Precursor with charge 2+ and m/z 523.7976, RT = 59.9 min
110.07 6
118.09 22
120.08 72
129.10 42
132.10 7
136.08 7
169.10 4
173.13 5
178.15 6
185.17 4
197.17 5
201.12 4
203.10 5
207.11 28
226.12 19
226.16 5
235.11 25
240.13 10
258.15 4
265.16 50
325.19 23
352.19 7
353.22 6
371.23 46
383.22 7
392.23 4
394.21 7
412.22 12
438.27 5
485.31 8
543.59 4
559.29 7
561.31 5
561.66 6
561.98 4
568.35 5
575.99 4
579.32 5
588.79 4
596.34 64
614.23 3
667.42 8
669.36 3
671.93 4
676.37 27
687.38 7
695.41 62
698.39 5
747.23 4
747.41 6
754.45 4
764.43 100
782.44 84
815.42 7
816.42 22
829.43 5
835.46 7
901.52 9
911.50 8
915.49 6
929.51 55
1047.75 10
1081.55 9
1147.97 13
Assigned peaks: 118.09 -> y1 +V, 265.16 -> y2 +F, 352.19 -> y3 +S, 579.32 -> y5 +QV, 676.37 -> y6 +P, 258.15 -> b2 +KE, 371.23 -> b3 +L, 596.34 -> b5 +PQ, 695.41 -> b6 +V, 782.44 -> b7 +S, 929.51 -> b8 +F, 561.31 -> y5-H2O, 240.13 -> b2-H2O, 353.22 -> b3-H2O, 764.43 -> b7-H2O, 911.50 -> b8-H2O, 568.35 -> a5, 667.42 -> a6, 754.45 -> a7, 901.52 -> a8, 207.11 -> internal-SF-CO, 226.12 -> internal-PQ, 235.11 -> internal-SF, 325.19 -> internal-PQV, 412.22 -> internal-PQVS, 438.27 -> internal-LPQV, 559.29 -> internal-PQVSF, 120.08 -> imm F
Candidates:
1. KELPQVSFV, probability 99%
Mods: none; Chemical formula: C49H79N11O14; Theoretical neutral mass: 1045.5808 Da; Precursor mass error: -0.1 ppm; Matched intensity: 75%; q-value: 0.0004; Order not shown by the fragments: K1-E2

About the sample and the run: Material from Homo sapiens was analysed. HLA-I immunoprecipitation with W6/32 antibody, peptides eluted in 10% acetic acid, fractionated by RP-HPLC (odd/even pools), analysed on Ultimate 3000 RSLCnano with Fusion Lumos, C18 column, DDA, label-free. Experimental condition: strain: ECN90 beta-cell line; material: pancreatic beta cells; treatment: interferon-alpha; fraction: even HPLC fractions pool. A protease was not used on the sample before the peptides were measured.